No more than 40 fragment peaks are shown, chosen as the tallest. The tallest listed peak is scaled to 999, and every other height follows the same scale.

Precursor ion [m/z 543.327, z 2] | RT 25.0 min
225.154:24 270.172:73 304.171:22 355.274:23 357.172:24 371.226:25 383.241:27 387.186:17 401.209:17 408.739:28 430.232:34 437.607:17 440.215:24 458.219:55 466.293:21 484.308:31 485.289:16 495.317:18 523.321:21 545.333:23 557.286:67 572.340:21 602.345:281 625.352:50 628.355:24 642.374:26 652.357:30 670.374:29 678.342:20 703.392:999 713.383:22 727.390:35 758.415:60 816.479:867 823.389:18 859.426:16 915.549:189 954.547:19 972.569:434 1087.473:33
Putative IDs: {"LGVITGEVAVK": "99%"}
PTMs: none
Elemental formula: C49H88N12O15
Calculated mass: 1084.6492 Da
Share of listed intensity explained: 79%
Backbone bonds with an ion: 7 of 10
Protein match: Uncharacterized protein (PDIGIT_LOCUS6694, A0A9W4UCF4)
Position in protein: 34-44
Taxon: Periconia digitata
Annotated peaks:
225.154 24 none
270.172 73 none
304.171 22 none
355.274 23 none
357.172 24 none
371.226 25 GVIT internal
383.241 27 none
387.186 17 TGEV internal
401.209 17 none
408.739 28 y8^2+
430.232 34 none
437.607 17 none
440.215 24 none
458.219 55 none
466.293 21 none
484.308 31 b5
485.289 16 none
495.317 18 none
523.321 21 b6-H2O
545.333 23 y5
557.286 67 none
572.340 21 none
602.345 281 y6
625.352 50 none
628.355 24 none
642.374 26 none
652.357 30 b7-H2O
670.374 29 b7
678.342 20 none
703.392 999 y7
713.383 22 none
727.390 35 none
758.415 60 none
816.479 867 y8
823.389 18 none
859.426 16 none
915.549 189 y9
954.547 19 y10-H2O
972.569 434 y10
1087.473 33 none

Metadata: The sample was taken from Periconia digitata. Sample conditions: strain: Y3 (CNCM I-4278); material: mycelium. Peptides were produced with trypsin as the protease. Instrument: timsTOF Pro.